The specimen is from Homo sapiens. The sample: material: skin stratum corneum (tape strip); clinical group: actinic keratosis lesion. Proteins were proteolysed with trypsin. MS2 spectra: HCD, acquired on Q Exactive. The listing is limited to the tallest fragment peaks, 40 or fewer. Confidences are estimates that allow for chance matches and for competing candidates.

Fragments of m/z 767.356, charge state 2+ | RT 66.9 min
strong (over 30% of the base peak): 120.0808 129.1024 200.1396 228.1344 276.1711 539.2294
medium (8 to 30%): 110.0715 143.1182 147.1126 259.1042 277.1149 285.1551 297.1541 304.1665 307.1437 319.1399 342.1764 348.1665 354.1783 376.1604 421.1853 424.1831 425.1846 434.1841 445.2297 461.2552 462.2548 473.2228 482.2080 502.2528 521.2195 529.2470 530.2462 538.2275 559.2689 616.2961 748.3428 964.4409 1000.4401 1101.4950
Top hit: (cam)-VFEHDSVELNC(cam)K - favoured, 65%
Precursor neutral mass: 1532.697 Da
What each peak is: immonium H 110.0715, immonium F 120.0808, a(1) 129.1024, y(1) 147.1126, a(2) 276.1711, b(2) 304.1665, y(2) 307.1437, y(3) 421.1853, y(8) 964.4409, b(8) 1000.4401, y(9) 1101.4950